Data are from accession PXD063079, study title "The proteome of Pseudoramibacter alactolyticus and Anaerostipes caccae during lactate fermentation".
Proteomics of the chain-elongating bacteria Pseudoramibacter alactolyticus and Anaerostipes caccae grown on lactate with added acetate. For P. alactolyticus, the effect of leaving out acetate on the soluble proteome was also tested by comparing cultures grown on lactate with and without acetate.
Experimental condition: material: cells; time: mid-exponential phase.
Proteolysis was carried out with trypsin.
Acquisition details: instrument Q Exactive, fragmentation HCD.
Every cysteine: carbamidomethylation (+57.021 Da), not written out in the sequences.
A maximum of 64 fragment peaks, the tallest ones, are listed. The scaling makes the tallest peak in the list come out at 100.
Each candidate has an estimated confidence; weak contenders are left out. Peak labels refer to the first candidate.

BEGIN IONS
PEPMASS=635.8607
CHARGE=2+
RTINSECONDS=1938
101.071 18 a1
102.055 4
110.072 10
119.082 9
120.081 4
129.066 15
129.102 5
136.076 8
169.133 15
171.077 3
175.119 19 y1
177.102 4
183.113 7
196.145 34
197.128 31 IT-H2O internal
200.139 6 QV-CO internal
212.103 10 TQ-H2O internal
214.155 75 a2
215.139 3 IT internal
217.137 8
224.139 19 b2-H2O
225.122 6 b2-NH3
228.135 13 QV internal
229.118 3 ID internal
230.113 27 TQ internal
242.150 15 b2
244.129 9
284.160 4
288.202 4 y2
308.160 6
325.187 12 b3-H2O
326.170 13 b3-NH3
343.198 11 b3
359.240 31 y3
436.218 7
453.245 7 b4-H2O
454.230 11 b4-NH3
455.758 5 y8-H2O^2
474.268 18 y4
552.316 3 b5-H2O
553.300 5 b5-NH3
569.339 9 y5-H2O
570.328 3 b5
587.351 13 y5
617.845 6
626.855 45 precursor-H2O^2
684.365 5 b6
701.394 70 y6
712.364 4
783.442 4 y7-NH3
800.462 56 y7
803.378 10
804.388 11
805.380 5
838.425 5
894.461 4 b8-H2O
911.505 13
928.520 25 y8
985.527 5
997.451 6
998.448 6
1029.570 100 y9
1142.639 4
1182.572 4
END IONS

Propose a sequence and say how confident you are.
QITQVNIDAIR
Match probability: 99%
Other possibilities: -

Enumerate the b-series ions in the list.
b2, b3, b5 and b6.

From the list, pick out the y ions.
y1, y2, y3, y4, y5, y6, y7, y8 and y9.

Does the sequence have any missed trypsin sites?
The peptide contains none.

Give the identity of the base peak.
The peak at m/z 1029.570 is the ion y9, which here means the last 9 residues (TQVNIDAIR), charge 1+.